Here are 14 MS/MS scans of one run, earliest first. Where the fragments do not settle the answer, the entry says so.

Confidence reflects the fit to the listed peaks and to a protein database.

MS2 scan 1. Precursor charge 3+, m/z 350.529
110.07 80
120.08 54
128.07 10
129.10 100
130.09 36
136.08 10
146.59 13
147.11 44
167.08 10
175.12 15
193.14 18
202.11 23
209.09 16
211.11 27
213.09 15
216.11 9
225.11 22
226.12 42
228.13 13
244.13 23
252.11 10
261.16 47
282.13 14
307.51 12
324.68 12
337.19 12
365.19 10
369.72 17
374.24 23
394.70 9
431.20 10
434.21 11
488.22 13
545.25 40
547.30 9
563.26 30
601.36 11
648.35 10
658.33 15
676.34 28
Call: [Delta:H(2)C(2)]-EGVHGGLINK
Posterior probability: 0.85
Alternative assignments: anything else (0.15)
Fragment annotation: y1-H2O 129.10, H immonium 110.07, y2 261.16, y1 147.11, b6-H2O 545.25, y1-NH3 130.09, b6 563.26, b7 676.34, y3 374.24, y2-NH3 244.13, b4++ 225.11, y7++ 369.72, b7-H2O 658.33, b2 213.09, b6++ 282.13, internal IN 228.13, b5-H2O 488.22, y6 601.36, internal HGGL 365.19, b4-H2O 431.20, internal HGG 252.11, a7 648.35, a1 128.07, b4-H2O++ 216.11

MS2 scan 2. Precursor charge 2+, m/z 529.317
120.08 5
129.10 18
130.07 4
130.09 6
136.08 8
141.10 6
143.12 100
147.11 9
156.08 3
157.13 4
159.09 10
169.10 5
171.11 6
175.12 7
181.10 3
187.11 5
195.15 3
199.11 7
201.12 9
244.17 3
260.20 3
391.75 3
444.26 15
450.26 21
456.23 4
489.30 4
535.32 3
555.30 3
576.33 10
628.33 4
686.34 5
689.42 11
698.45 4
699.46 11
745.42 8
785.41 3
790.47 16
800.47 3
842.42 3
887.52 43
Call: [Carbamidomethyl]-IPTISTQLK
Posterior probability: 0.90
Alternative assignments: none
Fragment annotation: a1 143.12, y8 887.52, y1-H2O 129.10, y7 790.47, y8++ 444.26, y6 689.42, y5 576.33, y1 147.11, internal IS 201.12, internal PT 199.11, b1 171.11, y1-NH3 130.09, y4 489.30, internal PTISTQ 628.33, internal PT-H2O 181.10, y2 260.20

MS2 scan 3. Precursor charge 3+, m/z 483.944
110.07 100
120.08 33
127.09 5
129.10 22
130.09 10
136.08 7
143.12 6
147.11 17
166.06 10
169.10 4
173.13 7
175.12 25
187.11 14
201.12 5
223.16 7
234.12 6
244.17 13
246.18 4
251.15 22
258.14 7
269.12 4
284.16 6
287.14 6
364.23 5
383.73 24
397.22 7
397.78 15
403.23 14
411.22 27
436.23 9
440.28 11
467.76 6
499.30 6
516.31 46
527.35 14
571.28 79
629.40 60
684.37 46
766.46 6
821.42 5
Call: [Carbamidomethyl]-RIEDIHLLVER
Posterior probability: 0.60
Alternative assignments: RIE[Carbamidomethyl]DIHLLVER (0.10); RIED[Carbamidomethyl]IHLLVER (0.05); anything else (0.25)
Fragment annotation, assuming the first: H immonium 110.07, b4 571.28, y5 629.40, y4 516.31, b5 684.37, b6++ 411.22, y1 175.12, y6++ 383.73, internal IH 251.15, y3 403.23, y7++ 440.28, internal IH-CO 223.16, y2-NH3 287.14, b7++ 467.76, y6 766.46, b6 821.42, internal IHL 364.23

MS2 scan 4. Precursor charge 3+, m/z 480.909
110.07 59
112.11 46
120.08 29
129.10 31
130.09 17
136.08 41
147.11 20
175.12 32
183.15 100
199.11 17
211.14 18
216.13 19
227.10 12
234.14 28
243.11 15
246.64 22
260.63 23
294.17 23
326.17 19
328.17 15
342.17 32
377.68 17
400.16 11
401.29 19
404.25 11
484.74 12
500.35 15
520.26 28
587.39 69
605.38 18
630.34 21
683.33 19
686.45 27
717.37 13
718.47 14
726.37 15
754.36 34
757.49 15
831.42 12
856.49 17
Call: [Delta:H(2)C(2)]-ALDFHNSPEGISK
Posterior probability: 0.85
Alternative assignments: anything else (0.15)
Fragment annotation: a2 183.15, H immonium 110.07, y1-H2O 129.10, F immonium 120.08, y2 234.14, y6 630.34, y1 147.11, y2-H2O 216.13, b3 326.17, b2 211.14, y1-NH3 130.09, y7 717.37, y8 831.42, y9++ 484.74, y4 404.25, internal DFH 400.16

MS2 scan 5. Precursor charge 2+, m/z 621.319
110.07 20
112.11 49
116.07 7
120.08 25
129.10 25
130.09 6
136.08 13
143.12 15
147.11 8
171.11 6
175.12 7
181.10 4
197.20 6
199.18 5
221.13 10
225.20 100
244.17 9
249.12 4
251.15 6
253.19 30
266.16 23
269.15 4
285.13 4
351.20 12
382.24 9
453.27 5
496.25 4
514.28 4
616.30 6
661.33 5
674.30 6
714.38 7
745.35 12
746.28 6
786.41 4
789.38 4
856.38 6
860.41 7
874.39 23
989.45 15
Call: [Delta:H(2)C(2)]-LLEAC[Carbamidomethyl]TFHKP
Posterior probability: 0.85
Alternative assignments: anything else (0.15)
Fragment annotation: a2 225.20, a1 112.11, b2 253.19, F immonium 120.08, internal HK 266.16, H immonium 110.07, y8 989.45, internal TF-CO 221.13, b3 382.24, y2 244.17, y1 116.07, y7 860.41, b4 453.27, internal FH 285.13, internal TFHK 514.28, y6 789.38, internal TF 249.12

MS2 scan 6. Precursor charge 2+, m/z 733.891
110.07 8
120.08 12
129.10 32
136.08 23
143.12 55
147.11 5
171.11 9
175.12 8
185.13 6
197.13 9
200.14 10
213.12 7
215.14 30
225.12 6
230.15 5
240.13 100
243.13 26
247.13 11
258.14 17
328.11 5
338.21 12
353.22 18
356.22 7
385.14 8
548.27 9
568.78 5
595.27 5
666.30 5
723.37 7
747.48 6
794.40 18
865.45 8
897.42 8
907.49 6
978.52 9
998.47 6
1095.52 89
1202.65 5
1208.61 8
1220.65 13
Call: ELLAKPIGPDDAID
Posterior probability: 0.60
Alternative assignments: anything else (0.40)
Fragment annotation: a2 215.14, b2 243.13, b12 1220.65, b3-H2O 338.21, y2 247.13, b3 356.22, b7-H2O 747.48, b2-H2O 225.12, b12-H2O 1202.65

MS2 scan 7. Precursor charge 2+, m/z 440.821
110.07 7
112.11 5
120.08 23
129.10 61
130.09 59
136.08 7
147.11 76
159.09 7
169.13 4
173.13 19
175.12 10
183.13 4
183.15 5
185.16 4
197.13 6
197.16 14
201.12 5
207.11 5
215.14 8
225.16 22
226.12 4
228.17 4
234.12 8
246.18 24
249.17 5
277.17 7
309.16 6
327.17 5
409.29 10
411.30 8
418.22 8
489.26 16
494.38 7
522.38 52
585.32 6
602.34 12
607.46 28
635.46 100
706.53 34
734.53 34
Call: [Delta:H(2)C(2)]-RIILLVK
Posterior probability: 0.85
Alternative assignments: anything else (0.15)
Fragment annotation: b5 635.46, y1 147.11, y1-H2O 129.10, y1-NH3 130.09, b4 522.38, a6 706.53, b6 734.53, a5 607.46, y2 246.18, b3 409.29, a4 494.38, b1 183.13, y2-H2O 228.17

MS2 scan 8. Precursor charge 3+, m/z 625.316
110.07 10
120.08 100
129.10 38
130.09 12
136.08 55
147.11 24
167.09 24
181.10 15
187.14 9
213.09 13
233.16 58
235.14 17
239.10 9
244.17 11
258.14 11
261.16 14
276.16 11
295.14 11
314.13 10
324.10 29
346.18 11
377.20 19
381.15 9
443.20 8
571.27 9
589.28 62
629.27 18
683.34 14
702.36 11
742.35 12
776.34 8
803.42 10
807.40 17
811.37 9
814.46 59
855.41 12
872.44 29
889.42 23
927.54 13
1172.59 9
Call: [Carbamidomethyl]-LSAAKM[Oxidation]VYYLDPSSQK
Posterior probability: 0.40
Alternative assignments: anything else (0.60)
Fragment annotation: Y immonium 136.08, y1-H2O 129.10, y1 147.11, b15-H2O++ 855.41, y1-NH3 130.09, b2 258.14

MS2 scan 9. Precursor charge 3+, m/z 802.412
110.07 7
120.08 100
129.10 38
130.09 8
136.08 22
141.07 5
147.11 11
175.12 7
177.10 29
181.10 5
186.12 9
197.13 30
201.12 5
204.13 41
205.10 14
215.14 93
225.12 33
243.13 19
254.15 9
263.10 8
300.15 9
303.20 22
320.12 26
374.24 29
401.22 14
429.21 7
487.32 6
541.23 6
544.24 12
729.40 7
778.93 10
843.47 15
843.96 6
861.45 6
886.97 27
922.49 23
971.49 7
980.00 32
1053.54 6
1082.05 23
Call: ELGFDASEVELTRN[Deamidated]NELIAVGK
Posterior probability: 0.50
Alternative assignments: ELGFDASEVELTRNN[Deamidated]ELIAVGK (0.45)
Fragment annotation, assuming the first: F immonium 120.08, a2 215.14, y2 204.13, y1-H2O 129.10, b2-H2O 225.12, y18++ 980.00, y4 374.24, internal GF-CO 177.10, y16++ 886.97, internal GFD 320.12, y20++ 1082.05, y17++ 922.49, y3 303.20, b2 243.13, internal GF 205.10, b5-H2O 544.24, y1 147.11, y14++ 778.93, b3 300.15, y2-H2O 186.12, internal FD 263.10, y1-NH3 130.09, y18-NH3++ 971.49, b4-H2O 429.21, y13++ 729.40, y19++ 1053.54, y5 487.32

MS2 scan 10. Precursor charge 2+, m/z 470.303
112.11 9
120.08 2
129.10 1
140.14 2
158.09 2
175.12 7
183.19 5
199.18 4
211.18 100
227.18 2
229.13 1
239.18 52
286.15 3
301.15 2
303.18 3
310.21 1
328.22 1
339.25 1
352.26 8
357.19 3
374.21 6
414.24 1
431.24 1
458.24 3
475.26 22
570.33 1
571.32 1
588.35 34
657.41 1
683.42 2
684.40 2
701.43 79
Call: [Delta:H(2)C(2)]-LVIITAGAR
Posterior probability: 0.85
Alternative assignments: anything else (0.15)
Fragment annotation: a2 211.18, y7 701.43, b2 239.18, y6 588.35, y5 475.26, a1 112.11, b3 352.26, y1 175.12, y4 374.21, internal II-CO 199.18, y3-NH3 286.15, y3 303.18, y5-NH3 458.24, y4-NH3 357.19, y1-NH3 158.09, internal II 227.18, internal TAGA 301.15, y7-H2O 683.42, y7-NH3 684.40, y2-NH3 229.13, y6-H2O 570.33, y6-NH3 571.32, internal IIT 328.22, internal IIT-H2O 310.21

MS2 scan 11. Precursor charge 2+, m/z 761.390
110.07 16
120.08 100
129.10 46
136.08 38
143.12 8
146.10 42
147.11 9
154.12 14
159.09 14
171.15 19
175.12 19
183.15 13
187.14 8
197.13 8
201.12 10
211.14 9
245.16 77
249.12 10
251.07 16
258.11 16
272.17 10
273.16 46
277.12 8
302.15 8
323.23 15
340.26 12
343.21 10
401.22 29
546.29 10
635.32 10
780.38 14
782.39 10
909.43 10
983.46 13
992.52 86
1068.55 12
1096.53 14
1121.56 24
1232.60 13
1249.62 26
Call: [Delta:H(2)C(2)]-VFQEPLFYEAPR
Posterior probability: 0.75
Alternative assignments: anything else (0.25)
Fragment annotation: F immonium 120.08, y8 992.52, a2 245.16, b2 273.16, Y immonium 136.08, b3 401.22, y10 1249.62, y9 1121.56, y1 175.12, internal QE 258.11, b10-H2O 1232.60, internal PL-CO 183.15, y5 635.32, y3 343.21, y2 272.17, internal PL 211.14

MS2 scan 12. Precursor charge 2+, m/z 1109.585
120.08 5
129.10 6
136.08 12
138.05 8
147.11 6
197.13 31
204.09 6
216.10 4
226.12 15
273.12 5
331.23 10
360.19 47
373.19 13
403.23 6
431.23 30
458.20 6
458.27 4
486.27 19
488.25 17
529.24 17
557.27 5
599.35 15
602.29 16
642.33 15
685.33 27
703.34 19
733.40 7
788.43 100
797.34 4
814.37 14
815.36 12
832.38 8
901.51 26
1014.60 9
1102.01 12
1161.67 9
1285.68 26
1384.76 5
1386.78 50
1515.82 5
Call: [Delta:H(2)C(2)]-LGYAGNTEPQFIIPSC[Carbamidomethyl]IAIK
Posterior probability: 0.90
Alternative assignments: none
Fragment annotation: y7 788.43, y12 1386.78, b3 360.19, b2 197.13, b4 431.23, b7-H2O 685.33, y8 901.51, b7 703.34, internal PQFI 486.27, b5 488.25, internal PSC[Carbamidomethyl]IA 529.24, b6 602.29, internal PQ 226.12, internal PQFII 599.35, internal PSC[Carbamidomethyl]IAI 642.33, b8-H2O 814.37, internal PQF 373.19, b8-NH3 815.36, Y immonium 136.08, y3 331.23, y9 1014.60, y10 1161.67, b8 832.38, y1-H2O 129.10, internal IPSC[Carbamidomethyl] 458.20, y1 147.11, a4 403.23, F immonium 120.08, y13 1515.82, internal GNT 273.12, internal NT 216.10

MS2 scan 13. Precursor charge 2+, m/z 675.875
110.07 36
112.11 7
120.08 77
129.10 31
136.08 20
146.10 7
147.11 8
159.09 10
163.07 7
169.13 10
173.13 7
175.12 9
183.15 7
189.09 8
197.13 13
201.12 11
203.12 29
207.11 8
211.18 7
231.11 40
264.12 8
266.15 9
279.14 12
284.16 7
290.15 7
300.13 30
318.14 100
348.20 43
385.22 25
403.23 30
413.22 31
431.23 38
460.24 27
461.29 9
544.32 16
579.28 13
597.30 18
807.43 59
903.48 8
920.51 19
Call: [Delta:H(2)C(2)]-FGSLLPIHPVTSG
Posterior probability: 0.90
Alternative assignments: none
Fragment annotation: b3 318.14, F immonium 120.08, y8 807.43, internal PIH 348.20, b2 231.11, b4 431.23, H immonium 110.07, b4-H2O 413.22, a4 403.23, b3-H2O 300.13, a2 203.12, y5 460.24, y9 920.51, y6 597.30, internal PIHPV 544.32, y6-H2O 579.28, internal PV 197.13, internal SL 201.12, internal PV-CO 169.13, y3 264.12, internal TS 189.09, a3 290.15, y2 163.07, internal SL-CO 173.13, a1 146.10

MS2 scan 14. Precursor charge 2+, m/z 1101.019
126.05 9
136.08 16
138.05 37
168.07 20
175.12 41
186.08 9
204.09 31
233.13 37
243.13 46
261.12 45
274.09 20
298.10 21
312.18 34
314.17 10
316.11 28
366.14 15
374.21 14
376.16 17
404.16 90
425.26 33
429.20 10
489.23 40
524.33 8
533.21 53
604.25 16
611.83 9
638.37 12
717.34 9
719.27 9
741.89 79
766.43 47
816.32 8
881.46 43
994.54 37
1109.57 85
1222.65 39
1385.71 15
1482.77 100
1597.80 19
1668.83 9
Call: C[Pyro-carbamidomethyl]FLEADPYIDIDQNVLHR
Posterior probability: 0.70
Alternative assignments: anything else (0.30)
Fragment annotation: y12 1482.77, b3 404.16, y9 1109.57, y12++ 741.89, b4 533.21, y6 766.43, internal LE 243.13, internal PY 261.12, y7 881.46, y1 175.12, internal DPYI 489.23, y10 1222.65, y8 994.54, internal PY-CO 233.13, y2 312.18, y3 425.26, internal EAD 316.11, internal EAD-H2O 298.10, y13 1597.80, b5 604.25, Y immonium 136.08, y11 1385.71, internal PYI 374.21, y5 638.37, internal LEA 314.17, internal LEAD 429.20, b6 719.27, y10++ 611.83, internal PYIDID 717.34, y14 1668.83, b7 816.32, y4 524.33

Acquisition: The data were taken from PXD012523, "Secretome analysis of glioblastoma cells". The sample analysed here came from Homo sapiens. Conditioned medium filtered and concentrated (10 kDa), ethanol-precipitated, trypsin in-solution digest, SPE desalting; 1 µg peptide on nano-RSLC C18 50 cm, 180 min gradient, Q Exactive Plus, DDA top15 HCD. Sample details: strain: LN308 glioblastoma cell line; material: conditioned medium (secretome); medium: serum-free DMEM; extract: ethanol-precipitated proteins, tryptic digest. Proteolysis: trypsin. Ion dissociation was performed by HCD.